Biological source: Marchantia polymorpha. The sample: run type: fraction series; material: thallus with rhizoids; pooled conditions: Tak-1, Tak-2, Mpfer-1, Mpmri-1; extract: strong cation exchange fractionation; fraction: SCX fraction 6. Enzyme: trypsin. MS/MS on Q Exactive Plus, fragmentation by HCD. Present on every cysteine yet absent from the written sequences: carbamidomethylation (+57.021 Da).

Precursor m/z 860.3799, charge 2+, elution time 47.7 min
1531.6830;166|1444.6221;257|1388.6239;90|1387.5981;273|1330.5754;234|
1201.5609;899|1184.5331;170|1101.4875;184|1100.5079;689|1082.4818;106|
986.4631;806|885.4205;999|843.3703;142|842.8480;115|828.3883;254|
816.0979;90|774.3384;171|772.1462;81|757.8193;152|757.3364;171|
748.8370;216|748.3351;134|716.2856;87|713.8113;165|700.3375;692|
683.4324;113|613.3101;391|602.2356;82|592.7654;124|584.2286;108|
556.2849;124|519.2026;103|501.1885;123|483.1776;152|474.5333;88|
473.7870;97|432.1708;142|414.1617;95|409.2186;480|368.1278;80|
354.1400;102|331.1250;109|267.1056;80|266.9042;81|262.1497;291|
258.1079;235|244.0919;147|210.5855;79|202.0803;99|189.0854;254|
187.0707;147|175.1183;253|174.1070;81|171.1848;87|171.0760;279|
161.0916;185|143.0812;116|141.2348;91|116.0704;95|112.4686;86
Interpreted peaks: {"161.0916": "a2", "171.0760": "b2-H2O", "175.1183": "y1", "187.0707": "GE internal", "189.0854": "b2", "202.0803": "SGG internal", "244.0919": "GGE internal", "258.1079": "b3-H2O", "262.1497": "y2", "331.1250": "SGGE internal", "409.2186": "y3", "501.1885": "b6-H2O", "519.2026": "b6", "556.2849": "y4", "592.7654": "y11-NH3^2", "602.2356": "b7-H2O", "613.3101": "y5", "700.3375": "y6", "713.8113": "y14-H2O^2", "716.2856": "b8-H2O", "757.3364": "y15-H2O^2", "757.8193": "y15-NH3^2", "828.3883": "y7", "885.4205": "y8", "986.4631": "y9", "1082.4818": "y10-H2O", "1100.5079": "y10", "1184.5331": "y11-NH3", "1201.5609": "y11", "1387.5981": "y13", "1444.6221": "y14", "1531.6830": "y15"}
Peptide call: STSGGETNTGQSGFFSR
Match confidence: very strong, 99%
Also possible: none
Modified residues: none
Formula: C70H106N22O29
Error: -2.5 ppm
Intensity explained: 74%
Bond coverage: 14 of 16
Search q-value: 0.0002
Protein match: Low-temperature-induced 65 kDa protein (AXG93_1921s1000, A0A176WLX3)
Residues the ladder does not order: S1-T2, G5-E6